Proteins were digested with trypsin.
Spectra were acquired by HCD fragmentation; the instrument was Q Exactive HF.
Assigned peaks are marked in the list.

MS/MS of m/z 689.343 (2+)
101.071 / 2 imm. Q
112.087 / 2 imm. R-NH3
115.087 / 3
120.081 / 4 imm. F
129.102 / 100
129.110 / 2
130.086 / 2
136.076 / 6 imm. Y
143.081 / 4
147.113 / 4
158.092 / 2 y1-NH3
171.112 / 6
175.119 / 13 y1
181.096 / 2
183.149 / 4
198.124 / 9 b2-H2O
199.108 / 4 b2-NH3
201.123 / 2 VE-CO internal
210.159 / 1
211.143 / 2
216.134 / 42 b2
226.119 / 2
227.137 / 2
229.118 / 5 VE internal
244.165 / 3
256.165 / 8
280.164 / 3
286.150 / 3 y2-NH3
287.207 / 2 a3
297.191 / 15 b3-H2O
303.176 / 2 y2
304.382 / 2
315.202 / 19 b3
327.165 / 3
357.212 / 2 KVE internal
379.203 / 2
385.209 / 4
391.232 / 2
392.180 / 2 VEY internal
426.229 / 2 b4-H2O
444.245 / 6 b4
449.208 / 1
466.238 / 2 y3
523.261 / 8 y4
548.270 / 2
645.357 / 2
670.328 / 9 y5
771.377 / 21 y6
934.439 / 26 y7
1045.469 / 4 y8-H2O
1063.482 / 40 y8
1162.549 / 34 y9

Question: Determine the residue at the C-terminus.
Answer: Arginine [R].

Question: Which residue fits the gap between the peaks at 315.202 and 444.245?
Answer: A difference of 129.043 is observed; it matches glutamate (E), residue mass 129.043.

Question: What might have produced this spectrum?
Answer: SKVEYTFGYQR, 99%

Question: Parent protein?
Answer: Uncharacterized protein (PCOR1329_LOCUS71676, A0ABN9WY38, Prorocentrum cordatum), residues 513 to 523 (not unique: other genes encoding it, 5).

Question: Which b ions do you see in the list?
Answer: b2, b3 and b4.

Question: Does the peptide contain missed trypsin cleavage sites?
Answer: It contains 1, located after K2.